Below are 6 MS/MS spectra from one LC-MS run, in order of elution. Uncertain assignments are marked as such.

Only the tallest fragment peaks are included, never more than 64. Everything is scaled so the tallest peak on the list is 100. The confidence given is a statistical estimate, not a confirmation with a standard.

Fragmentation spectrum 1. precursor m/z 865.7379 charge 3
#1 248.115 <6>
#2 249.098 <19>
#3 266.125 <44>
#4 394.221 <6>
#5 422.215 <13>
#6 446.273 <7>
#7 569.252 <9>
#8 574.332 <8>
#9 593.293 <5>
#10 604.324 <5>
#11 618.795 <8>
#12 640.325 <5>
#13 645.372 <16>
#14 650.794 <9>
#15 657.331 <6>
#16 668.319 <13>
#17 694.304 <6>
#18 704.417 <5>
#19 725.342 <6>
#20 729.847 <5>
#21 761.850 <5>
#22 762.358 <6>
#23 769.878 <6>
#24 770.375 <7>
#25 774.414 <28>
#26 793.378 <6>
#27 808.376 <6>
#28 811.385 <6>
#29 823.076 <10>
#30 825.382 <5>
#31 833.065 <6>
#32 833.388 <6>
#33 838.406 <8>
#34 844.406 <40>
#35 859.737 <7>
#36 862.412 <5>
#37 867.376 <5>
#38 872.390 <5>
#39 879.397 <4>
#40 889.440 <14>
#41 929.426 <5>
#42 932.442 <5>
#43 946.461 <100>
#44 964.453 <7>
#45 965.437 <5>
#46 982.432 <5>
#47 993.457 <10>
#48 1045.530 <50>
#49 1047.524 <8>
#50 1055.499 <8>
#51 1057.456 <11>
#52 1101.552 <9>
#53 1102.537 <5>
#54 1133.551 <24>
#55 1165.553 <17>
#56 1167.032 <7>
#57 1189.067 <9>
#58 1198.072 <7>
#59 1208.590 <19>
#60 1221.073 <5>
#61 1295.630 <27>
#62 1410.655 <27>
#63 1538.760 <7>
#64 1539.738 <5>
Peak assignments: 266.13 b2; 844.41 p-CH4SO^3; 1133.55 y21-CH4SO^2; 249.10 b2-NH3; 1165.55 y21^2; 668.32 b6; 422.22 b4; 569.25 b5; 964.45 y17^2; 859.74 p-H2O^3; 394.22 a4; 833.39 y14-NH3^2; 248.12 b2-H2O; 725.34 b7; 604.32 b6-CH4SO; 640.33 a6
Top candidate: HQGVM(ox)VGMGQK(lac)DSYVGDEAQSKR 25% / HQGVM(ox)VGMGQKDSYVGDEAQSK(lac)R 10%
The site of the modification is ambiguous.

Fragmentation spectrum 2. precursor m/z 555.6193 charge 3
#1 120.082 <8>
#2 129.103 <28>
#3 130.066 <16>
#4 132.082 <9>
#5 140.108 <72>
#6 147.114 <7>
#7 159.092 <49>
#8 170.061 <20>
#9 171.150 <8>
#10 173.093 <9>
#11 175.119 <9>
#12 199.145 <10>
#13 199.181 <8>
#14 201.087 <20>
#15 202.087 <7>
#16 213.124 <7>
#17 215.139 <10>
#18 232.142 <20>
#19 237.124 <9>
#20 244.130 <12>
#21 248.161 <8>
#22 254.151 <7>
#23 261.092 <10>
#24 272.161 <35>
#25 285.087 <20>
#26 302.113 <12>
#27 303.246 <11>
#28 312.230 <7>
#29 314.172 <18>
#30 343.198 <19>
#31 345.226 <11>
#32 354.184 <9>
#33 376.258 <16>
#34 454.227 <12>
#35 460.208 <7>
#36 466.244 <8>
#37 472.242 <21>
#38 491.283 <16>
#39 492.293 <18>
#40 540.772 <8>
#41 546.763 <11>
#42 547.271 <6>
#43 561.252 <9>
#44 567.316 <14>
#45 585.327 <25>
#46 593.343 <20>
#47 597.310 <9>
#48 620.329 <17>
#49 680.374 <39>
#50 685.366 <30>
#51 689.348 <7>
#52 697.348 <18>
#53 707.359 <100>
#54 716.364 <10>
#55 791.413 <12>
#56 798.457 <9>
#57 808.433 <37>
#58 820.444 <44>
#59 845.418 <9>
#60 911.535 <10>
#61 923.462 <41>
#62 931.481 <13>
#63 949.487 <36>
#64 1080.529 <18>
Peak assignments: 707.36 y6; 820.44 y7; 949.49 y8; 272.16 b2; 129.10 y1-H2O; 585.33 b5; 472.24 b4; 201.09 internal-AE; 343.20 b3; 1080.53 y9; 314.17 internal-AEL; 697.35 y12^2; 620.33 y5; 491.28 y4; 376.26 y3; 567.32 b5-H2O; 931.48 y8-H2O; 454.23 b4-H2O; 244.13 internal-DK; 716.36 b6; 261.09 internal-ME; 173.09 internal-AE-CO; 597.31 y10^2; 845.42 b7; 354.18 y6^2; 248.16 y2; 540.77 y9^2; 466.24 y8-H2O^2; 254.15 b2-H2O; 689.35 y6-H2O; 147.11 y1; 460.21 internal-SEDK
Top candidate: SK(prop)AELMEISEDKTK 85%
Mods: propionylation on K2 | Error: +1.3 ppm | Share of listed intensity explained: 51% | Bonds covered: 12 of 13 | Order not shown by the fragments: S1-K2

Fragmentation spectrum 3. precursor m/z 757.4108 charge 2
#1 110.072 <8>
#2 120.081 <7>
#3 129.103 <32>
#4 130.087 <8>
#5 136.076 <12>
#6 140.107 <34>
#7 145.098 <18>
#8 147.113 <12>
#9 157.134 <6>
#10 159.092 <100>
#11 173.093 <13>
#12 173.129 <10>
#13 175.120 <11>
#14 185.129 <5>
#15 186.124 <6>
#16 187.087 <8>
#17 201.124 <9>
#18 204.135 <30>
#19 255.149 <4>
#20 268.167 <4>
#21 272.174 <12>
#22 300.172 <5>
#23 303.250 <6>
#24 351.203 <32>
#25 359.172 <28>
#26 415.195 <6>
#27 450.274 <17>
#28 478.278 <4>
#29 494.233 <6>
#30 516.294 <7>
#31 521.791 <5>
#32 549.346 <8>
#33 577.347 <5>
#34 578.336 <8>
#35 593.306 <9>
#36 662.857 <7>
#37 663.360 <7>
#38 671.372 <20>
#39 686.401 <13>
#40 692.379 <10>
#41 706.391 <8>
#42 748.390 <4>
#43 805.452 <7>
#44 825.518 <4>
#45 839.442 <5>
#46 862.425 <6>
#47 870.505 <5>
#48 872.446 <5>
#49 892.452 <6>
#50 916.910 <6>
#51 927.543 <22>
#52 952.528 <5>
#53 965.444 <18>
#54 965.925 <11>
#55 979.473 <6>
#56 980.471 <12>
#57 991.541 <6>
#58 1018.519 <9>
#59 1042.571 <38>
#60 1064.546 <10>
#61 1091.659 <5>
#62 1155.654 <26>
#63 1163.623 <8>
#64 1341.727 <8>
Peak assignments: 159.09 imm. W; 1042.57 y9; 351.20 y3; 129.10 y1-H2O; 204.14 y2; 359.17 b3; 1155.65 y10; 927.54 y8; 671.37 y11^2; 145.10 a2; 450.27 y4; 173.09 b2; 686.40 y6; 147.11 y1; 272.17 internal-WL-CO; 1064.55 b9; 110.07 imm. H; 1341.73 y11; 130.09 y1-NH3; 549.35 y5; 1163.62 b10; 578.34 y10^2; 663.36 y11-NH3^2+i; 120.08 imm. F; 662.86 y11-NH3^2; 186.12 y2-H2O; 521.79 y9^2; 300.17 internal-WL; 478.28 internal-GK(prop)HV
Top candidate: TAWLDGK(prop)HVVFGK 90%
Mods: propionylation on K7 | Error: -1.2 ppm | Share of listed intensity explained: 65% | Bonds covered: 10 of 12 | Order not shown by the fragments: T1-A2, G6-K7

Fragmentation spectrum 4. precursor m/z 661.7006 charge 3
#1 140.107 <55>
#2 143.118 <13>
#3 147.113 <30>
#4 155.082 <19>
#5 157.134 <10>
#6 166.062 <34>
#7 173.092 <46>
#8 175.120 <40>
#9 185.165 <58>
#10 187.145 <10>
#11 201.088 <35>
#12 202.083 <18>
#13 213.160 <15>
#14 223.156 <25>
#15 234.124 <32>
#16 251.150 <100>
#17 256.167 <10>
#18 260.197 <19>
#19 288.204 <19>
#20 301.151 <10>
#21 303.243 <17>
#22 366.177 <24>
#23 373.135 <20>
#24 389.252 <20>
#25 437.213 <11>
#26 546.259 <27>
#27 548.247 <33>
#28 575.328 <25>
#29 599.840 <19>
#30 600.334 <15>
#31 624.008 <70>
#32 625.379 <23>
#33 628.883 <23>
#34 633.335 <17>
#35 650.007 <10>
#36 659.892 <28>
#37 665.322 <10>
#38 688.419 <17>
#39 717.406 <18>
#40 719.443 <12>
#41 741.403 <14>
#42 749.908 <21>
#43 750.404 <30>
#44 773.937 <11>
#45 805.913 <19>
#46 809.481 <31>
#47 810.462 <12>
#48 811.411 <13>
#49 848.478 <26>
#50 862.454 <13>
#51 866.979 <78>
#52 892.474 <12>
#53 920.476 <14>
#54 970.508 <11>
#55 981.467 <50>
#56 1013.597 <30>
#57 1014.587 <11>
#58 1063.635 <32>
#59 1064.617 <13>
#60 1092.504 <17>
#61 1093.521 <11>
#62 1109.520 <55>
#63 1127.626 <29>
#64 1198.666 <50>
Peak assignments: 251.15 b2; 866.98 y15^2; 624.01 y16^3; 147.11 y1; 659.89 y11^2; 848.48 y7; 223.16 a2; 366.18 b3; 805.91 b14^2; 260.20 y2; 717.41 y12^2; 920.48 b8; 862.45 b15^2; 719.44 y6; 773.94 y13^2; 437.21 b4; 187.15 y3^2; 665.32 b6
Top candidate: LHDALDAK(prop)SKEFAQIIK 55% / LHDALDAKSK(prop)EFAQIIK 35%
The site of the modification is ambiguous.

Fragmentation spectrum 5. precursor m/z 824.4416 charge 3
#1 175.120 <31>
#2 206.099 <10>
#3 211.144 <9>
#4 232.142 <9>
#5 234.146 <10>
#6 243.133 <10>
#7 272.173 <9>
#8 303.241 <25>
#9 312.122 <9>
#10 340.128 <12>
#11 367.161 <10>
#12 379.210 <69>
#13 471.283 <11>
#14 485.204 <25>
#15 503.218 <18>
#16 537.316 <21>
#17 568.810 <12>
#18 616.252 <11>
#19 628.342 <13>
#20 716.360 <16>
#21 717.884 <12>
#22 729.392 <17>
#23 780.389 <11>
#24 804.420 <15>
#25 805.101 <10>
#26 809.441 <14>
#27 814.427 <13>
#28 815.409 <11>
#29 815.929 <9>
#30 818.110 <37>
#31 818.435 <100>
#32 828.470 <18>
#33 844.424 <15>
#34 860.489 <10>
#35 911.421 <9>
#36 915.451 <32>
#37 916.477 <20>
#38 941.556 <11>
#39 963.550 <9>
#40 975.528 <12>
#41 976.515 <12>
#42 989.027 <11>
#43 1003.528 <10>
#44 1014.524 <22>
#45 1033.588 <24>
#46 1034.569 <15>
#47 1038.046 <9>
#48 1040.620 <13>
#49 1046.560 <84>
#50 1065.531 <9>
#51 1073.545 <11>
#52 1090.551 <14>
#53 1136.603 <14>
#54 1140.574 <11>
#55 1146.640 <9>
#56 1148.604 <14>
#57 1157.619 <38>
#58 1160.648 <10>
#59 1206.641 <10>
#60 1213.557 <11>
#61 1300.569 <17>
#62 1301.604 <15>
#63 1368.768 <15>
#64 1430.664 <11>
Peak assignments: 818.44 p-NH3^3; 1046.56 b18^2; 379.21 y3; 1157.62 y20^2; 818.11 p-H2O^3; 175.12 y1; 828.47 b6; 1300.57 y12-NH3; 1148.60 b20^2; 1040.62 b8; 471.28 b7^2; 941.56 b7; 989.03 b17^2; 1213.56 y11-NH3; 780.39 y6-NH3; 1430.66 y13; 911.42 y7-NH3; 211.14 internal-PL; 1038.05 b18-NH3^2; 232.14 y2
Top candidate: RPLYK(prop)NIVLSGGSTMFRDFGR picked at isotope +1 40%

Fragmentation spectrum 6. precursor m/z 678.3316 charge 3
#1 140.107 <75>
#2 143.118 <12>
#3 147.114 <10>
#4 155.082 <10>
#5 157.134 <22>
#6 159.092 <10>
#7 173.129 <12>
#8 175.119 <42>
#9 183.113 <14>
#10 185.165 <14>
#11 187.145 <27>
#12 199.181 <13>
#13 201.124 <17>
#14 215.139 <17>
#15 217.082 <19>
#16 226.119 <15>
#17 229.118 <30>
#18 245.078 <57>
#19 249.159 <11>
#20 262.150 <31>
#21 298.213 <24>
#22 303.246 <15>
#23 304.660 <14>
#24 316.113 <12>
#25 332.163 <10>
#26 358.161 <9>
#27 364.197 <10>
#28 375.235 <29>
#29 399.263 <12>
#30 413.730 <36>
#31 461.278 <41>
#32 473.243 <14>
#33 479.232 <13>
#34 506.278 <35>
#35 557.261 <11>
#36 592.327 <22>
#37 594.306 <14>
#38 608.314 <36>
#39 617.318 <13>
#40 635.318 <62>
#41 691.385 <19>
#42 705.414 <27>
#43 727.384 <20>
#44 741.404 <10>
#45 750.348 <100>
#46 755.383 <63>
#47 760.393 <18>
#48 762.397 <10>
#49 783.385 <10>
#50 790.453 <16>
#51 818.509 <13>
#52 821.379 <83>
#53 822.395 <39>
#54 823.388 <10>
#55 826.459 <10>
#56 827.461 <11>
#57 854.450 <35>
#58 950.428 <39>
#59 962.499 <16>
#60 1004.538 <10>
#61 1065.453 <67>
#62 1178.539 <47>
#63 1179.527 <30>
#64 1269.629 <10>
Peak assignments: 750.35 y6; 821.38 y7; 1065.45 y9; 755.38 b5; 635.32 y5; 245.08 internal-DE; 1178.54 y10; 175.12 y1; 461.28 b3; 950.43 y8; 608.31 b4; 506.28 y4; 854.45 b6; 262.15 y2; 229.12 internal-LD; 375.24 y3; 298.21 internal-IK(prop); 727.38 a5; 691.39 b5-CH4SO; 217.08 internal-DE-CO; 201.12 internal-LS; 790.45 b6-CH4SO; 183.11 internal-LS-H2O; 304.66 b4^2; 479.23 internal-K(prop)M(ox)F; 173.13 internal-LS-CO; 316.11 internal-DEA; 249.16 a2; 827.46 a6+i; 332.16 internal-K(prop)M(ox); 826.46 a6; 358.16 internal-LDE
Top candidate: YIK(prop)M(ox)FVLDEADEMLSR picked at isotope +1 90%
Mods: propionylation on K3 and oxidation on M4 | Share of listed intensity explained: 64% | Bonds covered: 13 of 15 | Order not shown by the fragments: Y1-K3

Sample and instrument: The sample originates from Homo sapiens. The study asks how pediatric glioma histone H3.3 mutations (K27M, G34R, G34V) affect histone modifications alongside aberrant DNA repair. U2OS cells expressing SNAP-tagged wild-type or mutant H3.3 were extracted, and histone bands were profiled for post-translational modifications by label-free LC-MS/MS, with solvent blanks included. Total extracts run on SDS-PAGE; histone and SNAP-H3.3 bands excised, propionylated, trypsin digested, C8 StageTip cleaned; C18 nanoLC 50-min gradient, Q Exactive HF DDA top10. Recorded for this sample: strain: U2OS; material: cells (histone gel bands from total extract). The protein sample was treated with trypsin for digestion. Run on Q Exactive HF, fragmented with HCD.